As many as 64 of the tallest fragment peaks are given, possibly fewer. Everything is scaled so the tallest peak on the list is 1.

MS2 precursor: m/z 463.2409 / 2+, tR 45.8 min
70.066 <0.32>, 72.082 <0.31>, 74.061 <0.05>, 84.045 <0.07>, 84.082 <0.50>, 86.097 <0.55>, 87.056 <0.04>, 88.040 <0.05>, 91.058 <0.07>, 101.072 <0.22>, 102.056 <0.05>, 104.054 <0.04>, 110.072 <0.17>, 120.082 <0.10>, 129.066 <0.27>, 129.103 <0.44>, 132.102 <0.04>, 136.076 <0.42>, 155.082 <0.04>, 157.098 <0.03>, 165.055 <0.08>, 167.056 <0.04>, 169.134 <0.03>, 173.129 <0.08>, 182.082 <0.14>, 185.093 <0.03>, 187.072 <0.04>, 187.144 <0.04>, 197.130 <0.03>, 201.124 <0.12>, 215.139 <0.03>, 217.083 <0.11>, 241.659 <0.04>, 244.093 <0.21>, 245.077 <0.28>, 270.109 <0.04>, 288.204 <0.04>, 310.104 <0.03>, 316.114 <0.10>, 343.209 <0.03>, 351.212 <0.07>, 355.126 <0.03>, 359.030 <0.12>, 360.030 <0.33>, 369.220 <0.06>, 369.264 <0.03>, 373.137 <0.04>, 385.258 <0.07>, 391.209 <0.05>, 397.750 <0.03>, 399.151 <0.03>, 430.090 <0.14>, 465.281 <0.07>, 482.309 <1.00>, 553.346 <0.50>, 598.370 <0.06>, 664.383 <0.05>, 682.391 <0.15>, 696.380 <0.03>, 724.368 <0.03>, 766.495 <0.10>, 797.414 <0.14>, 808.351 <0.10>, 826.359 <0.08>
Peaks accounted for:
70.066  P immonium
84.045  E-H2O immonium
86.097  L/I immonium
88.040  D immonium
101.072  a2
102.056  E immonium
129.066  b2
132.102  y1
187.072  internal AD
217.083  internal DE-CO
241.659  y4(2+)
244.093  b3
245.077  internal DE
288.204  y2
316.114  internal ADE
351.212  internal PPR
355.126  b4-H2O
373.137  b4
385.258  y3
465.281  y4-NH3
482.309  y4
553.346  y5
664.383  y6-H2O
682.391  y6
797.414  y7
Best match: GADEAPPRL (confidence 0.99)
Calculated monoisotopic mass: 924.4665 Da
Precursor error: +0.8 ppm
Bonds covered: 7 of 8
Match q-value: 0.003
Observed mass: 924.467 Da
Residues whose order the peaks leave open: G1-A2

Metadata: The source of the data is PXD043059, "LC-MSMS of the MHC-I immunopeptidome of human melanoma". Organism of origin: Homo sapiens. Recorded for this sample: extract: MHC class I immunoprecipitated peptides. A protease was not used on the sample before the peptides were measured. Instrument of acquisition: orbitrap.